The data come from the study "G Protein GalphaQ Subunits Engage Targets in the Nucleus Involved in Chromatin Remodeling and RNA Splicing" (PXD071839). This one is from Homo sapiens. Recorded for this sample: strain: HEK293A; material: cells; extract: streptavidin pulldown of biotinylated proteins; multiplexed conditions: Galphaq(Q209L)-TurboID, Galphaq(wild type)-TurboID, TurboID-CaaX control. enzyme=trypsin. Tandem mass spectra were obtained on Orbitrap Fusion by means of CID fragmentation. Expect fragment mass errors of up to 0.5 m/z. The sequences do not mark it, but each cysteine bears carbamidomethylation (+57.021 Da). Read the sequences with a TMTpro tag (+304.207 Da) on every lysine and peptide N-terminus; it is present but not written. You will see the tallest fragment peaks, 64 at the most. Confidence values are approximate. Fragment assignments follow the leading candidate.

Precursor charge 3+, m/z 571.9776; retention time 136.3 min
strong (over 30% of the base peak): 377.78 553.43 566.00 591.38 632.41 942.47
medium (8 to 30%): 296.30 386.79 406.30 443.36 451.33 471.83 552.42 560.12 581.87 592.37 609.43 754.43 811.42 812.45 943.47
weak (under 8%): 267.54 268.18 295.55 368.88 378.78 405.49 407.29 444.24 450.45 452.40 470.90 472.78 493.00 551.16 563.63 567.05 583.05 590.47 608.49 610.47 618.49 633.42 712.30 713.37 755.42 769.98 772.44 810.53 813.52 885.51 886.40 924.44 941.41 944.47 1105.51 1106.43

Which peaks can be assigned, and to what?
377.78 y4-H2O++; 386.79 y4++; 406.30 b4++; 443.36 y5-H2O++; 451.33 y1; 471.83 b5++; 493.00 y6-H2O++; 552.42 y2; 553.43 b6++; 566.00 p-H2O+++; 581.87 b7++; 591.38 y3-H2O; 609.43 y3; 610.47 y3 isotope; 712.30 b3; 713.37 b3 isotope; 754.43 y4-H2O; 772.44 y4; 811.42 b4; 812.45 b4 isotope; 885.51 y5-H2O; 886.40 y5-H2O isotope; 942.47 b5; 943.47 b5 isotope; 1105.51 b6; 1106.43 b6 isotope

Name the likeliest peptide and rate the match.
FMEVMYGTK
Assignment confidence: almost certain, 99%

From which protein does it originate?
Endothelin-converting enzyme 1 (ECE1, P42892), residues 417 to 425.

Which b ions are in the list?
b3, b4, b5, b6 and b7.

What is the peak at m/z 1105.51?
Ion b6 is the peak at m/z 1105.51: the first 6 residues (FMEVMY), charge 1+.

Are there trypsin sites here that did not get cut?
The peptide contains none.